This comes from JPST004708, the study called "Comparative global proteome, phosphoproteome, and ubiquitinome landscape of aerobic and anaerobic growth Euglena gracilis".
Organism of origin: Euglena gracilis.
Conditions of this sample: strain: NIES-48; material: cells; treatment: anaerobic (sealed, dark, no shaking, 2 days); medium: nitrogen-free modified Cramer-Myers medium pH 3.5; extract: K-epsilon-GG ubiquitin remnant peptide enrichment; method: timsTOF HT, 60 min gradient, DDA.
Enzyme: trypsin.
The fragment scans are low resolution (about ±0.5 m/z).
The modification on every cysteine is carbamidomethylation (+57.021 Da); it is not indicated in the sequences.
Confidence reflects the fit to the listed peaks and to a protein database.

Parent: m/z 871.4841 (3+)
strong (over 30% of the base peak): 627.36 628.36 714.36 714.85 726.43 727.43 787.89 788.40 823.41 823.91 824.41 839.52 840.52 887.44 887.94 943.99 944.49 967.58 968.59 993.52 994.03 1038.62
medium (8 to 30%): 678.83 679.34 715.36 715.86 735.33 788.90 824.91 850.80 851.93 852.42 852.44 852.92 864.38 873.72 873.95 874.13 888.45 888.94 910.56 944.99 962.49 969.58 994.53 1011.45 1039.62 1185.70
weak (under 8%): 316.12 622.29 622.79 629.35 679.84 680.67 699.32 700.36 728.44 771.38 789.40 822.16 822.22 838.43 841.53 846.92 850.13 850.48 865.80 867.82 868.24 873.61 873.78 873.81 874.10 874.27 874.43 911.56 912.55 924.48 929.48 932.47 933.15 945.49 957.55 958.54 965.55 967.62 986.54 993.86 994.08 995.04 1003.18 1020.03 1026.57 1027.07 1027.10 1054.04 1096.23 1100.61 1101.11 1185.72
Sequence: VSEVFHGRLAM[+15.9949]LAFAGALVPELLR
Confidence: 99%
PTMs: oxidation on M11
Backbone bonds with an ion: 11 of 23
From protein: Chloroplast light-harvesting complex I protein (Lhca9, A8HPE0)
Observed mass: 2611.430 Da
Fragment matches:
ion	m/z
y5	627.36
b15(2+)	823.91
y9	967.58
b13(2+)	714.36
y6	726.43
b18(2+)	943.99
b17(2+)	887.44
b19(2+)	994.03
y7	839.52
b14(2+)	788.40
y10	1038.62
y5 13C	628.36
y6 13C	727.43
b16(2+)	852.42
y8	910.56
b12(2+)	678.83
y16(2+)	850.80
y10 13C	1039.62
y11	1185.70
y18(2+)	957.55
b6	699.32
y8 13C	911.56
b3	316.12